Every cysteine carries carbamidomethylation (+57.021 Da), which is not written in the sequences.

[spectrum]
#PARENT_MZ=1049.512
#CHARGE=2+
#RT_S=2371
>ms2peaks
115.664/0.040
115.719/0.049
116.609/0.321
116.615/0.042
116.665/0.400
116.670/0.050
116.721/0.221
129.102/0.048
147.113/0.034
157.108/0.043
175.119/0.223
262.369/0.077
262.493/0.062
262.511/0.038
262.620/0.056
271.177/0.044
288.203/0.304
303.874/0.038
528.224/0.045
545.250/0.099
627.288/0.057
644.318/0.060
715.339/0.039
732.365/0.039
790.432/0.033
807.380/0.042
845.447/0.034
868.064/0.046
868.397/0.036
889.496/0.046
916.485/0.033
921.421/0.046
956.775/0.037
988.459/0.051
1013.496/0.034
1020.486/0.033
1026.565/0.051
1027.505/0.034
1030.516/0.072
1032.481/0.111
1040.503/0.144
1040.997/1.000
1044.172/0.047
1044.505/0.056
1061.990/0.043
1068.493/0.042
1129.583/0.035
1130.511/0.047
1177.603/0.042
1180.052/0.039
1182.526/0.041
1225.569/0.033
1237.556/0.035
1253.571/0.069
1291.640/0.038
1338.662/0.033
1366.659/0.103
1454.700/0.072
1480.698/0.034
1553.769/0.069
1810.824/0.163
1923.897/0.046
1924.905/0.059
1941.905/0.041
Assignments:
* 175.119 = y1
* 288.203 = y2
* 732.365 = y6
* 845.447 = y7
* 916.485 = y8
* 1177.603 = y10
* 1291.640 = y11
* 1454.700 = y12
* 1553.769 = y13
* 1941.905 = y16
* 545.250 = b4
* 644.318 = b5
* 807.380 = b6
* 921.421 = b7
* 1068.493 = b8
* 1182.526 = b9
* 1253.571 = b10
* 627.288 = b10++
* 1366.659 = b11
* 1480.698 = b12
* 1810.824 = b15
* 1923.897 = b16
* 157.108 = y1-H2O
* 271.177 = y2-NH3
* 715.339 = y6-NH3
* 1013.496 = y9-NH3
* 528.224 = b4-NH3
* 1338.662 = a11
* 1040.503 = precursor-H2O++
* 1040.997 = precursor-NH3++
* 1924.905 = b16 isotope
Candidate: RMQEVYNFNAINNSEIR
P(correct): 0.99
Also possible: nothing close
Modifications: none
Bonds covered: 12 of 16
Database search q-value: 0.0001
Source protein: Leukotriene A-4 hydrolase (LTA4H, P09960)
Location: 520-536

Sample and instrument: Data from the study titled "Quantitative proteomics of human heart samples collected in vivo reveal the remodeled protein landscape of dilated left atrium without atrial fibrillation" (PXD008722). The sample under study is from Homo sapiens. The sample was digested using trypsin. Which instrument and fragmentation? Q Exactive and HCD.